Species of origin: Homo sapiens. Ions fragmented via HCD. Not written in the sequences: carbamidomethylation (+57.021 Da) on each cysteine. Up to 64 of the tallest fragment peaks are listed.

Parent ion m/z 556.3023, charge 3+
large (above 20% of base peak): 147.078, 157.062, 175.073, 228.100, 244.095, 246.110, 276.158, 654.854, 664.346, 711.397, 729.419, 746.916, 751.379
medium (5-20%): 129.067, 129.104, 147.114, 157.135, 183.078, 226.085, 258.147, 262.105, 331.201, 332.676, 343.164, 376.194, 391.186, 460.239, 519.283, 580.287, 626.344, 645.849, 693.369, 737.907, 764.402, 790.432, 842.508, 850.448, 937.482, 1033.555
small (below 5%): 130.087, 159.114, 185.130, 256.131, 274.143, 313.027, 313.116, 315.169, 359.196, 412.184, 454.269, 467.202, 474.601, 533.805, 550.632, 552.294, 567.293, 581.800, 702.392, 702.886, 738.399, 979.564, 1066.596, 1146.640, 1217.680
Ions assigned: 147.114 (y1), 276.158 (y2), 391.186 (y3), 519.283 (y4), 729.419 (y6), 842.508 (y7), 979.564 (y8), 1066.596 (y9), 533.805 (y9^2), 626.344 (y11^2), 654.854 (y12^2), 711.397 (y13^2), 474.601 (y13^3), 746.916 (y14^2), 790.432 (y15^2), 175.073 (b2), 246.110 (b3), 359.196 (b4), 129.104 (y1-H2O), 130.087 (y1-NH3), 258.147 (y2-H2O), 645.849 (y12-H2O^2), 702.392 (y13-H2O^2), 702.886 (y13-NH3^2), 737.907 (y14-H2O^2), 738.399 (y14-NH3^2), 157.062 (b2-H2O), 228.100 (b3-H2O), 147.078 (a2), 331.201 (a4), 157.135 (internal AL-CO), 185.130 (internal AL), 454.269 (internal PIKD)
Proposed sequence: SSALGGQSHLPIKDEK
Chance of being right: 99%
Formula: C71H119N21O25 | Monoisotopic mass: 1665.8686 Da | Backbone bonds with an ion: 13 of 15 | From protein: Transducin-like enhancer protein 4 (TLE4, Q04727) | Taxon: Homo sapiens | Order not shown by the fragments: G6-Q7, P11-I12